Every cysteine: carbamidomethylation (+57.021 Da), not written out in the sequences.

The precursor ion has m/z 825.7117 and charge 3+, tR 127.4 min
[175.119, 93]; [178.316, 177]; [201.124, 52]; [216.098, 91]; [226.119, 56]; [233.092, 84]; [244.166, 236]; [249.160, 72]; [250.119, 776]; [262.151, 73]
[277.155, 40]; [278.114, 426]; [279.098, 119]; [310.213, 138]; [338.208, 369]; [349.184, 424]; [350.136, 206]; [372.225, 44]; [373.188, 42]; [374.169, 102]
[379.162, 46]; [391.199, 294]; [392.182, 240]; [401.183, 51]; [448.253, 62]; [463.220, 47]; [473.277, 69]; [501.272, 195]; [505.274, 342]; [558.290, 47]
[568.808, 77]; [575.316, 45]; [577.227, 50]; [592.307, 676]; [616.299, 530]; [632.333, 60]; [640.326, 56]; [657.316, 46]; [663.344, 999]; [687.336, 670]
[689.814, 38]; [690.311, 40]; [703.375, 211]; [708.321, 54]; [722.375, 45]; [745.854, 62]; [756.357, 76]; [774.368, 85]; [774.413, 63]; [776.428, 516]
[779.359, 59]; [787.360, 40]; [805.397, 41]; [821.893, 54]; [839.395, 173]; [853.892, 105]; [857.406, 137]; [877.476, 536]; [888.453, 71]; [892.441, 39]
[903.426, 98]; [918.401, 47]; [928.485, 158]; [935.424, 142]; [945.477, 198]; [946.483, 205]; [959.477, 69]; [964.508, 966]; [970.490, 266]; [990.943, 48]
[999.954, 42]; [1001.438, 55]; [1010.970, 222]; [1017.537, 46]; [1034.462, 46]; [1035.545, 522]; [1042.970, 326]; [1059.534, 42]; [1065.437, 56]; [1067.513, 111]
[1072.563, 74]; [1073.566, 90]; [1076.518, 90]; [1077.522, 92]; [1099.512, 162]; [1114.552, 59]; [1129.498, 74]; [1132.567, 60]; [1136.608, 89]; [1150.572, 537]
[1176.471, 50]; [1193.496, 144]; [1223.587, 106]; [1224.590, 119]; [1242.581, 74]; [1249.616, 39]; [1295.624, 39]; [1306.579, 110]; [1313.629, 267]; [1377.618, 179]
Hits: {"NYISQYSEIAIQM[Oxidation]MM[Oxidation]HMQPK": "moderate, 75%", "NYISQYSEIAIQMM[Oxidation]M[Oxidation]HMQPK": "very weak, 10%", "NYISQYSEIAIQM[Oxidation]MMHM[Oxidation]QPK": "very weak, 10%"}
The site of the modification is ambiguous.
Interpreted peaks under the best match:
244.166: y2
250.119: a2
278.114: b2
372.225: y3
373.188: b3-H2O
374.169: b3-NH3
379.162: int. SQY
391.199: b3
640.326: y5
745.854: y12++
787.360: y6
821.893: y14-CH4SO++
853.892: y14++
903.426: y15-CH4SO++
918.401: y7
935.424: y15++
990.943: y16-NH3++
1001.438: y8-CH4SO
1010.970: y17-CH4SO++
1034.462: y17-NH3++
1042.970: y17++
1065.437: y8
1067.513: y18-CH4SO++
1099.512: y18++
1129.498: y9-CH4SO
1176.471: y9-NH3
1193.496: y9
1242.581: y10-CH4SO
1306.579: y10
1377.618: y11

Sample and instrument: Sample origin: Homo sapiens. The sample: method: Orbitrap Fusion Lumos, trypsin digest, EThcD. enzyme=trypsin. MS/MS fragmentation: HCD.